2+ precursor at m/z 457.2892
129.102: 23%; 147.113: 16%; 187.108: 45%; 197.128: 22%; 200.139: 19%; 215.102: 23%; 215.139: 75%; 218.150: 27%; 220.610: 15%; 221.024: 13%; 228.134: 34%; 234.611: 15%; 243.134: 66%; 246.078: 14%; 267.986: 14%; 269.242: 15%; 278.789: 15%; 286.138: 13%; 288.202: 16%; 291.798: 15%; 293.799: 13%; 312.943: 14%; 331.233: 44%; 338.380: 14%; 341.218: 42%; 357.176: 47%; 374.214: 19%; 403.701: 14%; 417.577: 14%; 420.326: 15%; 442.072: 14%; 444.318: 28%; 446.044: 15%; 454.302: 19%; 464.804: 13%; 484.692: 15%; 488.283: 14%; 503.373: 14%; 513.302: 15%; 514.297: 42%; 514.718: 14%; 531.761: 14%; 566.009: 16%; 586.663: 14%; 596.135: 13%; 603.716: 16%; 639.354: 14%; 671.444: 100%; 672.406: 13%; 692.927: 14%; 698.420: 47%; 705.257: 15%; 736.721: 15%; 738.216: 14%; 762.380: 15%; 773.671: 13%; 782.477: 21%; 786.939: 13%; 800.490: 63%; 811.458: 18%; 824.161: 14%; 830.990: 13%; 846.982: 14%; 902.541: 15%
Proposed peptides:
1. LENLLLAK (99%)
PTMs: none
Chemical formula: C42H76N10O12
Calculated monoisotopic mass: 912.5644 Da
Precursor error: -0.6 ppm
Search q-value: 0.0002
Taxon: Chlamydomonas reinhardtii
Residues the ladder does not order: none
Peak assignments: 671.444 y6; 215.139 a2; 243.134 b2; 800.490 y7; 357.176 b3; 331.233 y3; 341.218 internal NLL; 444.318 y4; 218.150 y2; 129.102 y1-H2O; 782.477 y7-H2O; 454.302 internal NLLL; 200.139 y2-H2O; 147.113 y1

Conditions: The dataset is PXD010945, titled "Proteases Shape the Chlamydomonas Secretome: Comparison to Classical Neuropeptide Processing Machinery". The sample was obtained from Chlamydomonas reinhardtii. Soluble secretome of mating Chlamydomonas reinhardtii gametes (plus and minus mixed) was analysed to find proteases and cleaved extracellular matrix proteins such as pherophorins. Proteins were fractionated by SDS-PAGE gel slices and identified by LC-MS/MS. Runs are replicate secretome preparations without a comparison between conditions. The sample: material: soluble secretome of mating gametes; extract: SDS-PAGE gel slice, tryptic digest. Digestion: trypsin. MS/MS acquired on Orbitrap Fusion.